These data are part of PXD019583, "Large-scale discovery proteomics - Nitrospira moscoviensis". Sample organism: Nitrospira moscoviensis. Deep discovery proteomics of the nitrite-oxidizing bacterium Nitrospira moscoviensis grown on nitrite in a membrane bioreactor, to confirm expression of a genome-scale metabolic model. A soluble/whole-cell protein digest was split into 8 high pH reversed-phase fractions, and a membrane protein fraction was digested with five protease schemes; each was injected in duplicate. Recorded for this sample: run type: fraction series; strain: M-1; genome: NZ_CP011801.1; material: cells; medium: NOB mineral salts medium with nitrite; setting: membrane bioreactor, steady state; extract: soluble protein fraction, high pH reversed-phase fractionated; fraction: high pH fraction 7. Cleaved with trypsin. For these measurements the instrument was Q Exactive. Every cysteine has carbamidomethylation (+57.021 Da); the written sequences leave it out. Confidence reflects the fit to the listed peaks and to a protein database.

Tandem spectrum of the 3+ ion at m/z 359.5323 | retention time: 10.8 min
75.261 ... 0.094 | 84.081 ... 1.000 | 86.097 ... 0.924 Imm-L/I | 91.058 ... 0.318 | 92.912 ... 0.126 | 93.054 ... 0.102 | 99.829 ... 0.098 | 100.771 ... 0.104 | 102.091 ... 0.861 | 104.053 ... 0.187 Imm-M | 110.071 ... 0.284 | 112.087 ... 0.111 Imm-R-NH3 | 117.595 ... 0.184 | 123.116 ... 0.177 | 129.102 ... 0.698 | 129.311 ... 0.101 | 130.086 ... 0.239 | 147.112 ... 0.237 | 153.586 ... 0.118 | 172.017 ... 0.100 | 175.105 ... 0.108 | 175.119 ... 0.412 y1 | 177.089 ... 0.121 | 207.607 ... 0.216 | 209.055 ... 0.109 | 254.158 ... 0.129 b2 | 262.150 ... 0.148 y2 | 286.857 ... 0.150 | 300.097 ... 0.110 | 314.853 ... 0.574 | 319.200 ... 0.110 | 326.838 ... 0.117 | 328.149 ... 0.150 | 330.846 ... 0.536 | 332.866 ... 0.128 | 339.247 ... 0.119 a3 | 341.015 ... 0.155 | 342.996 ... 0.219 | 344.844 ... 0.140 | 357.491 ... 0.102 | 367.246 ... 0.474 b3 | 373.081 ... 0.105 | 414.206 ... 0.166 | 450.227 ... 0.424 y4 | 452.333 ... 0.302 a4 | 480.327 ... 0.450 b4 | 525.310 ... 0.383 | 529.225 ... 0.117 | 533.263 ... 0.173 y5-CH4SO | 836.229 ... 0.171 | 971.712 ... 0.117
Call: RPLLM(ox)STSR
Posterior probability: 99%
Also possible: -
Modifications: oxidation on M5
Molecular formula: C44H81N15O14S
Precursor error: -5.3 ppm
Backbone bonds with an ion: 6 of 8
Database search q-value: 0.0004
Organism: Nitrospira moscoviensis
Measured neutral mass: 1075.575 Da
Order not fixed by the main ion series: R1-P2, S6-T7